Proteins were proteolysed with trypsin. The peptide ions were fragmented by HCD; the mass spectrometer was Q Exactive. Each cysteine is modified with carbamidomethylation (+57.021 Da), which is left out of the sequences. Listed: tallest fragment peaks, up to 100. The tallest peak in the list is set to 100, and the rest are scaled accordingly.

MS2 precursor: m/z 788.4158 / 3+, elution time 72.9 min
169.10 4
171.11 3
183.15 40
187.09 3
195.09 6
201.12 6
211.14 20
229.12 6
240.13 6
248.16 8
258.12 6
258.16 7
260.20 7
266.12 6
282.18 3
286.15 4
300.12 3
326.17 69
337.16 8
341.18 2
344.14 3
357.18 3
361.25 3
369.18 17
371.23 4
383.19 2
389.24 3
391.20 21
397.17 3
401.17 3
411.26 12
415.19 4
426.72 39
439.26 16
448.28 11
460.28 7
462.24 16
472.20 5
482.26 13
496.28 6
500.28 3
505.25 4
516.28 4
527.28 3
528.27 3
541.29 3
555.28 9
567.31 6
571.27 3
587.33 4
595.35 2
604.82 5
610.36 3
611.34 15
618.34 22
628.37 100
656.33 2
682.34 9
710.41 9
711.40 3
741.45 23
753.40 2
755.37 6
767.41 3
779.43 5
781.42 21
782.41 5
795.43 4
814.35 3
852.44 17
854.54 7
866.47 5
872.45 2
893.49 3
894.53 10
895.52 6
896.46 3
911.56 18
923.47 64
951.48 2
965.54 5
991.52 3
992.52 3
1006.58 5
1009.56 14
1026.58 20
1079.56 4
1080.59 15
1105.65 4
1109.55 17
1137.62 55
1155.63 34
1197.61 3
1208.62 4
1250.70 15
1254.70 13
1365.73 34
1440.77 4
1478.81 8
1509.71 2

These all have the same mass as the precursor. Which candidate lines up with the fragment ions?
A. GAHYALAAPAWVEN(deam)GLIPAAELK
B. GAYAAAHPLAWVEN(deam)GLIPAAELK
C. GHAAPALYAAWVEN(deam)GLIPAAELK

Candidate C. The b and y ions that match come to 23 for A, 23 for B and 27 for C.

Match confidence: confident, 98%
Peak identities: 628.37 y6, 923.47 b10, 1137.62 y11-H2O, 183.15 internal IP-CO, 426.72 b9++, 1155.63 y11, 741.45 y7, 618.34 b7, 391.20 b8++, 1026.58 y10, 211.14 internal IP, 911.56 y9, 852.44 b9, 369.18 internal PAAE, 1109.55 b11, 462.24 b10++, 611.34 y6-NH3, 1009.56 y10-NH3, 1254.70 y12, 482.26 internal PAAEL, 894.53 y9-NH3, 555.28 b11++, 337.16 b4, 854.54 y8, 260.20 y2, 460.28 y4, 266.12 b3, 201.12 internal VE-CO, 229.12 internal VE, 240.13 internal AAP, 258.12 internal AW, 195.09 b2, 782.41 precursor-H2O+++, 604.82 b12++, 169.10 internal AP, 1440.77 y13, 1208.62 b12, 516.28 internal PALYA, 371.23 y7++, 505.25 b6, 389.24 y3, 282.18 internal PAL, 610.36 y6-H2O, 401.17 internal VEN(deam)G, 171.11 internal GL, 344.14 internal VEN(deam), 1509.71 b15